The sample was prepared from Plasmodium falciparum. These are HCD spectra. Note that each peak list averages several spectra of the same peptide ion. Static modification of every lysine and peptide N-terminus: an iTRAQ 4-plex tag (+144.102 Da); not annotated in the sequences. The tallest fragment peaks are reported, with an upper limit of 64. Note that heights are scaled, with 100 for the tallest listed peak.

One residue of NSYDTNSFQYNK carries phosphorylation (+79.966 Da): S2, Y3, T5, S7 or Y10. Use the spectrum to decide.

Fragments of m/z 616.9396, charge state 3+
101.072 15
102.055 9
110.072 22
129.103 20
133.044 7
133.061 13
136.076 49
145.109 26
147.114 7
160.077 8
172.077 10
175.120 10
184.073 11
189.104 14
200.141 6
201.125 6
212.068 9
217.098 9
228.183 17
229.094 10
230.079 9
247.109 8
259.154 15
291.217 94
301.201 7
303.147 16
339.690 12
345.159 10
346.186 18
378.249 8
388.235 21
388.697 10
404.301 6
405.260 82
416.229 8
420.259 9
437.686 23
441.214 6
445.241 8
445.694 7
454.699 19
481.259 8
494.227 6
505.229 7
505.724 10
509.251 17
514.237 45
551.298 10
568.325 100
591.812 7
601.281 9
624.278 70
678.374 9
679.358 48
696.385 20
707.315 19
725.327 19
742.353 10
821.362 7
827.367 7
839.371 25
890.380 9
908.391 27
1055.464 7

Ion(s) b5 at 725.327 and b6 at 839.371: match for S7, no match for T5. Placement on S7 fits y3 at 568.325 and y4 at 696.385; placement on Y10 does not. When tested against b4 at 624.278, b5 at 725.327 and b6 at 839.371, the placement at S7 holds and the placement at Y3 does not. Position of the modification: S7. Written out: NSYDTNS(ph)FQYNK.

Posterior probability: 0.98
Fragment matches:
568.325 y3
291.217 y1
405.260 y2
624.278 b4
136.076 imm. Y
679.358 y4-NH3
908.391 b7-H3PO4
145.109 intact tag
839.371 b6
388.235 y2-NH3
696.385 y4
707.315 b5-H2O
725.327 b5
346.186 b2
509.251 b3
259.154 b1
101.072 imm. Q
551.298 y3-NH3
678.374 y4-H2O
481.259 a3
821.362 b6-H2O
1055.464 b8-H3PO4